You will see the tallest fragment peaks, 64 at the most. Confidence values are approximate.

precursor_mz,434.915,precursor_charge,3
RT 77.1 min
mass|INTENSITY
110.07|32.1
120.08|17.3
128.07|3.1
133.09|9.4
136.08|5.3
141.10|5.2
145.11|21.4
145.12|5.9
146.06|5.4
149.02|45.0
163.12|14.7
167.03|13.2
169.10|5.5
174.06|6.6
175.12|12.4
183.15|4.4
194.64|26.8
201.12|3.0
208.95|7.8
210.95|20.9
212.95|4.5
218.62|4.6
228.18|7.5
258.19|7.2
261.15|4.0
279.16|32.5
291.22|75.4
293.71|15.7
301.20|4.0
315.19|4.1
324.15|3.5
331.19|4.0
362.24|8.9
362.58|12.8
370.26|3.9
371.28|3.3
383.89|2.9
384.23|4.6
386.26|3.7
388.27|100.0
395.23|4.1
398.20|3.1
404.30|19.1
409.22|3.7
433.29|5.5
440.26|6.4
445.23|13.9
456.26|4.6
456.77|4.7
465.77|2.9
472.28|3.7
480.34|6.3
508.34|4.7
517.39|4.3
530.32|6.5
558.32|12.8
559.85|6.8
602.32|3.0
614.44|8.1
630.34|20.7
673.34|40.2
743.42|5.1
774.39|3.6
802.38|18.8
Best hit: [iTRAQ4plex]-WNLDELPK[iTRAQ4plex] (0.99)
Chemical formula: C55[13C]6H95N13[15N]2O16
Theoretical neutral mass: 1301.7223 Da
Bond coverage: 7 of 7
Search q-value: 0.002
Taxon: Homo sapiens
Observed mass: 1301.723 Da
Order taken from the database: none
Assignments:
y2+ 388.27
y1+ 291.22
b4+ 673.34
y2++ 194.64
b5+ 802.38
b2+ 445.23
b3+ 558.32
a3+ 530.32
b1+ 331.19
y2-H2O+ 370.26
a5+ 774.39

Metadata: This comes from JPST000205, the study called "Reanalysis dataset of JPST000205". The sample was obtained from Homo sapiens. Recorded for this sample: strain: HCT116; material: cells; health: colorectal cancer; itraq mix: metastatic clone (116, 117) vs non-metastatic parent clone (114, 115). The digesting enzyme was trypsin. Tandem mass spectra were obtained on LTQ Orbitrap Velos.